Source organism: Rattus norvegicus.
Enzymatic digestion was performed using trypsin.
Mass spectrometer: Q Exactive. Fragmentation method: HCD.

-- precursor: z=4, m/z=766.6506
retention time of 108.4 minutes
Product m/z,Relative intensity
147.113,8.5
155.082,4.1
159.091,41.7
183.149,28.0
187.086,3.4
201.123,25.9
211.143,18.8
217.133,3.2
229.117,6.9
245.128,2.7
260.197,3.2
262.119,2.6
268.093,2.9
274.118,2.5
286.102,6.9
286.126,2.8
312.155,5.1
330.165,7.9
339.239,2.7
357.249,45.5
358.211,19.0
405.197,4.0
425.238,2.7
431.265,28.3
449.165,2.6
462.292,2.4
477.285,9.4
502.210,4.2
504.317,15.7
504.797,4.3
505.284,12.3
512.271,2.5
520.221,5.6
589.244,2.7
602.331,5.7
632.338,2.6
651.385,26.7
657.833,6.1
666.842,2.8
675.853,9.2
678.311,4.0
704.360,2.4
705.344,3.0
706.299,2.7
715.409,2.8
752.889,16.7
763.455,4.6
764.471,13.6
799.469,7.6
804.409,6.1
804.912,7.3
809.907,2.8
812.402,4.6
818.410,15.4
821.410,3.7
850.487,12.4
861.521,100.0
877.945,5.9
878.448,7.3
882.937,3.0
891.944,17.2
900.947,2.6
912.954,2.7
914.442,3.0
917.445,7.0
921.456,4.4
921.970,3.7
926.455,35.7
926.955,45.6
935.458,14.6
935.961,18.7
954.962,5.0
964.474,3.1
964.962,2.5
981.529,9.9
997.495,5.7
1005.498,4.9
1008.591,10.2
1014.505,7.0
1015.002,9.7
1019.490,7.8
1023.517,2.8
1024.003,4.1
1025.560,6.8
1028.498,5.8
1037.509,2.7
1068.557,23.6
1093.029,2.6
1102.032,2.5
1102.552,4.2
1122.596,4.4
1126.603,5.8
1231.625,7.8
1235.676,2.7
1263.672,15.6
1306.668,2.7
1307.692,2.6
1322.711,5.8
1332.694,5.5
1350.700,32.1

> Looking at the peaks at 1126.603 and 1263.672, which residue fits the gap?
Delta = 137.069; match: histidine (H) (residue mass 137.059).

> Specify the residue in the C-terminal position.
Lysine, symbol K.

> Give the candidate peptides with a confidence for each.
DITLSIRPETHSPGMFSWFPIFFPIK
Probability: 0.99
Runners-up: none

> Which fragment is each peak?
147.113 y1 | 155.082 int. PG | 159.091 immonium W | 183.149 int. PI-CO | 201.123 a2 | 211.143 int. PI | 217.133 int. FP-CO | 229.117 b2 | 245.128 int. FP | 260.197 y2 | 274.118 int. SW | 312.155 b3-H2O | 330.165 b3 | 339.239 y3-H2O | 357.249 y3 | 358.211 int. FPI | 425.238 b4-H2O | 431.265 y7^2 | 504.317 y4 | 504.797 y8^2 | 512.271 b5-H2O | 520.221 int. PGMFS | 602.331 int. PIFFP | 632.338 b11^2 | 651.385 y5 | 666.842 b12-H2O^2 | 675.853 b12^2 | 706.299 int. PGMFSW | 752.889 b14^2 | 764.471 y6 | 799.469 b7 | 818.410 b15^2 | 861.521 y7 | 882.937 b16-H2O^2 | 891.944 b16^2 | 926.455 b17-H2O^2 | 926.955 b17-H2O^2 iso1 | 935.458 b17^2 | 935.961 b17^2 iso1 | 1008.591 y8 | 1019.490 b18-H2O^2 | 1025.560 b9 | 1028.498 b18^2 | 1093.029 b19-H2O^2 | 1102.032 b19^2 | 1126.603 b10 | 1235.676 a11 | 1263.672 b11 | 1322.711 a12 | 1332.694 b12-H2O | 1350.700 b12